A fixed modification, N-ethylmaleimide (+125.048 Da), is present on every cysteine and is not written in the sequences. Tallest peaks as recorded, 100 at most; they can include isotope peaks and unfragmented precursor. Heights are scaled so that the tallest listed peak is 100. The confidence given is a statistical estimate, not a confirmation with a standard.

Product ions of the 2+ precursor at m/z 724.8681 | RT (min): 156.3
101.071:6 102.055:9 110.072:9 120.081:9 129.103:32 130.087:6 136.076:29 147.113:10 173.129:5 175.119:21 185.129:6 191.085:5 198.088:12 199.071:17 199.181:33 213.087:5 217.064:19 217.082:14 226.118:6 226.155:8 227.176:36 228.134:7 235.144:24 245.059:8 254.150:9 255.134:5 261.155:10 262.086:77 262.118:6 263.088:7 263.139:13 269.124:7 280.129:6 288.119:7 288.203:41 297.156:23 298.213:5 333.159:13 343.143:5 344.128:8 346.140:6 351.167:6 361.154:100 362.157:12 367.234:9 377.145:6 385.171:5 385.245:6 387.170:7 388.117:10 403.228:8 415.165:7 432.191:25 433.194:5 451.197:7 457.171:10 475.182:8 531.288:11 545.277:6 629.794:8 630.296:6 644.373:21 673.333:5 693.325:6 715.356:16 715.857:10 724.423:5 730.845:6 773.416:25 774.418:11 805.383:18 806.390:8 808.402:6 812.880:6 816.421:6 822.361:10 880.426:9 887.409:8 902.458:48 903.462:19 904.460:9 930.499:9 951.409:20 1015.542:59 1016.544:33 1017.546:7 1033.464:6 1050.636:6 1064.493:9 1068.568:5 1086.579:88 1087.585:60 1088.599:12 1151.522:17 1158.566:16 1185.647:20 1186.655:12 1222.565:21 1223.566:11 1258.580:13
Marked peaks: 175.119 is y1, 451.197 is y3, 693.325 is y5, 822.361 is y6, 951.409 is y7, 1064.493 is y8, 1151.522 is y9, 1222.565 is y10, 227.176 is b2, 298.213 is b3, 385.245 is b4, 887.409 is y7-CH4SO, 1158.566 is y10-CH4SO, 367.234 is b4-H2O, 199.181 is a2, 102.055 is immonium E, 1223.566 is y10 isotope
Peptide: ILASLEEELEM[Oxidation]R [strong]
Modified residues: oxidation on M11; Calculated mass: 1447.7228 Da; Error: -0.8 ppm; Backbone bonds with an ion: 8 of 11; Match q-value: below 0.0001; Taxon: Drosophila melanogaster; Order not shown by the fragments: E8-L9, E10-M11
Apparently also in the isolation window: M[Oxidation]NVALEELQDLR (2+), giving 262.086 is b2, 288.203 is y2, 361.154 is b3, 403.228 is y3, 432.191 is b4, 531.288 is y4, 545.277 is b5, 644.373 is y5, 773.416 is y6, 902.458 is y7, 1015.542 is y8, 1086.579 is y9, 1185.647 is y10

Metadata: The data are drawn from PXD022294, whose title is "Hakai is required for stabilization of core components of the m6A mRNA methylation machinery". Biological source: Drosophila melanogaster. Sample details: strain: S2R+; material: cells; genotype: control knockdown (lacZ dsRNA). For digestion, trypsin was used. Peptides were fragmented with HCD and the spectra were recorded on Q Exactive Plus.